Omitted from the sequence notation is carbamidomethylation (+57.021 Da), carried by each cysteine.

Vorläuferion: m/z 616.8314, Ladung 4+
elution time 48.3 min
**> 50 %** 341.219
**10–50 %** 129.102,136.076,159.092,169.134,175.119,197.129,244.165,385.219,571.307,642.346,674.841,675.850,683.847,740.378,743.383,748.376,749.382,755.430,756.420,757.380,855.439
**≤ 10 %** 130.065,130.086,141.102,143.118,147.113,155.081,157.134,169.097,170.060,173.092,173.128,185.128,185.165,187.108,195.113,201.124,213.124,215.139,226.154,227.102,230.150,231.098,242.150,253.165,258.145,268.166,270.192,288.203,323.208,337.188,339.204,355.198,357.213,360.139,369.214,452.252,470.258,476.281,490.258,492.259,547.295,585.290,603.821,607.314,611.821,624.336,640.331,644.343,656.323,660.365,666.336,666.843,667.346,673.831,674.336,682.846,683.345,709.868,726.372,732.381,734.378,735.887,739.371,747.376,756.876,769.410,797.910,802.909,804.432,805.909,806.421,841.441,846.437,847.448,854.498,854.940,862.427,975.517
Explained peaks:
147.113 y1 +K
244.165 y2 +P
341.219 y3 +P
470.258 y4 +E
571.307 y5 +T
642.346 y6 +A
755.430 y7 +L
854.498 y8 +V
476.281 y9++ +P
732.381 y19+++
270.192 b2 +LR
385.219 b3 +D
547.295 b8++
611.821 b9++ +E
640.331 b10++ +G
683.847 b11++ +S
757.380 b12++ +F
805.909 b13++ +P
855.439 b14++ +V
129.102 y1-H2O
130.086 y1-NH3
226.154 y2-H2O
323.208 y3-H2O
452.252 y4-H2O
369.214 y7-H2O++
253.165 b2-NH3
674.841 b11-H2O++
748.376 b12-H2O++
846.437 b14-H2O++
155.081 internal AT-H2O
157.134 internal LA-CO
169.134 internal PV-CO
173.092 internal AT
185.128 internal LA
195.113 internal PP
197.129 internal PV
227.102 internal EP
231.098 internal TE
159.092 imm(W)
Proposed peptides: {"LRDKQWH[Oxidation]LEGSFPVLATEPPK": 0.35, "LRDKQW[Oxidation]HLEGSFPVLATEPPK": 0.35}

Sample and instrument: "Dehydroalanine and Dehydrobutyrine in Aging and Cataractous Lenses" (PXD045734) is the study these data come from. Source species: Homo sapiens. Recorded for this sample: material: lens fiber cells; extract: urea-insoluble fraction; lens region: cortex. The protease used was trypsin. Fragment spectra were generated by HCD and measured on Q Exactive.